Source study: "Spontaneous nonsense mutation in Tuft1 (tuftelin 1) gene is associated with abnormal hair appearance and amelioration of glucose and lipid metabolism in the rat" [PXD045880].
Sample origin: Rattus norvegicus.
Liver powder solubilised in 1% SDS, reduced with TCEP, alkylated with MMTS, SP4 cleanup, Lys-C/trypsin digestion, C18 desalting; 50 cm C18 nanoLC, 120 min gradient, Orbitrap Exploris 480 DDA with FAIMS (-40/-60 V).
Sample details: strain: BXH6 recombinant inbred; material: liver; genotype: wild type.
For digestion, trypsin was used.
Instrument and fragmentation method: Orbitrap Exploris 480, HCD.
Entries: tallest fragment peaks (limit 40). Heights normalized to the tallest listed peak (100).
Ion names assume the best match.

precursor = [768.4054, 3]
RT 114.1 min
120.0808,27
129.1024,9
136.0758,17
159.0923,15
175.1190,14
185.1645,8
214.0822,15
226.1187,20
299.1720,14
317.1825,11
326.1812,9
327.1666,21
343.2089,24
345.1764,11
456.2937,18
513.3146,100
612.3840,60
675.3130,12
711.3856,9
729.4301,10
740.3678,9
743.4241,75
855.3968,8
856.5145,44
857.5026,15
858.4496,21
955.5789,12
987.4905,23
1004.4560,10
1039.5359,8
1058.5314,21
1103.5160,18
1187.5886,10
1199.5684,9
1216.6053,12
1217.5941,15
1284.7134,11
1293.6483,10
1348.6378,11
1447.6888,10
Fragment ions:
- 175.1190: y1 +R
- 343.2089: y3 +PA
- 456.2937: y4 +L
- 513.3146: y5 +G
- 612.3840: y6 +V
- 743.4241: y7 +M
- 856.5145: y8 +I
- 955.5789: y9 +V
- 1284.7134: y12 +PTM
- 345.1764: b4
- 1447.6888: b14
- 326.1812: y3-NH3
- 858.4496: y16-H2O²⁺
- 214.0822: b3-H2O
- 327.1666: b4-H2O
- 1199.5684: b12-H2O
- 317.1825: a4
- 226.1187: int(PQ)
- 675.3130: int(PQFTNS)
- 120.0808: F immonium
Candidate: GSSIPQFTNSPTMVIMVGLPAR
Assignment confidence: very strong, 99%
Other candidates: none
Molecular formula: C101H167N27O30S2
Error: +5.6 ppm
Matched intensity: 67%
Protein: 6-phosphofructo-2-kinase/fructose-2,6-bisphosphatase 1 (Pfkfb1, P07953)
Order not shown by the fragments: G1-I4, P5-S10, P11-M13, P20-A21